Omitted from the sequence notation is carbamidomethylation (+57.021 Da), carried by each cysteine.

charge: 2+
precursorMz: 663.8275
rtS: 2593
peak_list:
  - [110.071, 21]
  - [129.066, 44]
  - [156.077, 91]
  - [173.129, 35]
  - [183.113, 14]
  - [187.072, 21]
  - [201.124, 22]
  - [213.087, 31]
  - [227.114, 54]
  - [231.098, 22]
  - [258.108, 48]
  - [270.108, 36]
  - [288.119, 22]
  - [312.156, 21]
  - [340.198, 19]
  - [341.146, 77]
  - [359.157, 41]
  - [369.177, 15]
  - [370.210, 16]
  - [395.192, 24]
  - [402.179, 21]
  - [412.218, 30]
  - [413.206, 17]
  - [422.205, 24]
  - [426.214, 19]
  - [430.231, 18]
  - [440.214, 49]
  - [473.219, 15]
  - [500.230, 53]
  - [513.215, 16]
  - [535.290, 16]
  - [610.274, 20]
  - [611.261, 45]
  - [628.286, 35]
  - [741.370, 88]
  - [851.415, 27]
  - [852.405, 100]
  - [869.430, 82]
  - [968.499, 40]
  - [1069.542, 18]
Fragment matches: y(1) +H (156.077); y(2) +A (227.114); y(3) +L (340.198); y(4) +C (500.230); y(5) +Q (628.286); y(6) +L (741.370); y(7) +Q (869.430); y(8) +V (968.499); y(9) +T (1069.542); b(2) +AG (129.066); b(3) +E (258.108); b(4) +T (359.157); y(5)-NH3 (611.261); y(7)-NH3 (852.405); b(4)-H2O (341.146); b(5)-H2O (440.214); int. TV-CO (173.129); int. TV-H2O (183.113); int. GE (187.072); int. TV (201.124); int. ET-H2O (213.087); int. ET (231.098); int. GET-H2O (270.108); int. GET (288.119); int. QLQ (370.210); int. LQC (402.179); int. QCLA (473.219); imm H (110.071)
Candidates, best first: {"AGETVQLQCLAH": 0.99}
Molecular formula: C55H91N17O19S; Error: +0.5 ppm; Matched intensity: 83%; Cleavages seen: 10 of 11; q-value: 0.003; Peptide ends: one end was not made by the enzyme; Residues the ladder does not order: A1-G2

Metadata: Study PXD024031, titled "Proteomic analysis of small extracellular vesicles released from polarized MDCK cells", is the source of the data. Taxon: Canis lupus familiaris. The study asks whether polarized epithelial cells release distinct types of small extracellular vesicles from their apical and basolateral sides. Small extracellular vesicles were isolated from the conditioned media of polarized MDCK cells grown on culture inserts and analysed by shotgun proteomics. Conditions of this sample: strain: MDCK; material: small extracellular vesicles (100,000 g pellet) from conditioned medium; medium: culture medium without fetal bovine serum. Proteins were subjected to digestion with trypsin. The mass spectrometer used for acquisition was Q Exactive.